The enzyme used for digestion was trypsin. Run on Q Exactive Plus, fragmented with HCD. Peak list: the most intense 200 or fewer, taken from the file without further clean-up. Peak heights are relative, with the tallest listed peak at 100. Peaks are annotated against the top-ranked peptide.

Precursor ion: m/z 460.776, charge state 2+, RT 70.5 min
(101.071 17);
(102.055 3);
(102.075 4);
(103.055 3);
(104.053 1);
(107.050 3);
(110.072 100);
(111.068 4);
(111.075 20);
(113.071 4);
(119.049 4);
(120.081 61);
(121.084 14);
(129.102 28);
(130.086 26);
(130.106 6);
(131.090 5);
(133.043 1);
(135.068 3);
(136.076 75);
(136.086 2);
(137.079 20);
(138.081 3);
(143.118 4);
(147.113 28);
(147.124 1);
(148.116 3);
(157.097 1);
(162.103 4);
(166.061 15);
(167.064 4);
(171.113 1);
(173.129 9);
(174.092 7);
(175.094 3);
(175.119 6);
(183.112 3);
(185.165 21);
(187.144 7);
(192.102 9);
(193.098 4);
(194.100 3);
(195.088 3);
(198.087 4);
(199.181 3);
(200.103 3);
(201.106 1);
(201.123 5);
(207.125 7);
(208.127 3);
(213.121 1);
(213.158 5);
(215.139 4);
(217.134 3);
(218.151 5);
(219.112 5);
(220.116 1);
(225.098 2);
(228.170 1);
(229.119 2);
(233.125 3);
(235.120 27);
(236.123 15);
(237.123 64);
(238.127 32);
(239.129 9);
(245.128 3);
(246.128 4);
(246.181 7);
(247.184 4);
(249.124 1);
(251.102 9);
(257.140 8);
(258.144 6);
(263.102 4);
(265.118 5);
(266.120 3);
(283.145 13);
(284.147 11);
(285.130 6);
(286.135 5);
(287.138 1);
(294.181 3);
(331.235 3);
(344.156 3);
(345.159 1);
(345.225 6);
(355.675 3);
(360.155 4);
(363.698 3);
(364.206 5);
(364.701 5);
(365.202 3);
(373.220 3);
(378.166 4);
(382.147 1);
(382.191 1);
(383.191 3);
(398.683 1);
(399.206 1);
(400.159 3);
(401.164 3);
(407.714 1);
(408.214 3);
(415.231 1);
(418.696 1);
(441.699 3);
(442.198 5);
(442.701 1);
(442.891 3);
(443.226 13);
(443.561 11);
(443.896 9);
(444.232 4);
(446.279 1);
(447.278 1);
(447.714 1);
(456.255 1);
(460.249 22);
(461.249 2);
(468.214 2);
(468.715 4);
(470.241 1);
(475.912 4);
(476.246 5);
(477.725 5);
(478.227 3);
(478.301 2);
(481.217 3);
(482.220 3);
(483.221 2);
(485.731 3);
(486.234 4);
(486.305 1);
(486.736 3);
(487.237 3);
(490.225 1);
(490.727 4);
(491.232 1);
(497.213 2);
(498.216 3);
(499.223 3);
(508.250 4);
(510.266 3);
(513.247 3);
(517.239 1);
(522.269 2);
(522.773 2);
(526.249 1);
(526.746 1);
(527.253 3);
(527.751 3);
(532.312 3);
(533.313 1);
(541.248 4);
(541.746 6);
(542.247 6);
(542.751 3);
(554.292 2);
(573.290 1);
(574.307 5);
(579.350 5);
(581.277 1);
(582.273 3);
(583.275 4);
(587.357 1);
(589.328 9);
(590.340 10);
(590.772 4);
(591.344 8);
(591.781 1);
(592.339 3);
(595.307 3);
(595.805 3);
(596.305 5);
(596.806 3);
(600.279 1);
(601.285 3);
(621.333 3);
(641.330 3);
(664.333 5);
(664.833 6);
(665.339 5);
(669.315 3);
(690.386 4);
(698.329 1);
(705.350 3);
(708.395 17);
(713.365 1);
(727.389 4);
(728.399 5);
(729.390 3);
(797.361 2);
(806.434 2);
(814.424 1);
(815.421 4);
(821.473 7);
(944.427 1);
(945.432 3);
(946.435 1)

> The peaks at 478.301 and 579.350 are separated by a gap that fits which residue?
Spacing 101.049 -> threonine (T), residue mass 101.048.

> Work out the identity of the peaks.
* 147.11 = y1 +K
* 218.15 = y2 +A
* 331.24 = y3 +L
* 478.30 = y4 +F
* 579.35 = y5 +T
* 708.40 = y6 +E
* 821.47 = y7 +L
* 213.16 = b2 +VL
* 129.10 = y1-18
* 130.09 = y1-17
* 201.12 = y2-17
* 690.39 = y6-18
* 185.17 = a2
* 360.16 = internal ETF-18
* 378.17 = internal ETF
* 102.06 = immonium E
* 120.08 = immonium F
* 121.08 = immonium F isotope
* 130.11 = y1-18 isotope
* 131.09 = y1-17 isotope
* 148.12 = y1 isotope

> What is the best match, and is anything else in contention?
VLETFLAK
Confidence: 0.99
Close rivals: n/a

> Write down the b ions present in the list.
b2.

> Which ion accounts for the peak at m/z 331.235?
m/z 331.235 is y3: the last 3 residues (LAK), charge 1+.

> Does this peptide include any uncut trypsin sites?
Missed cleavages: none.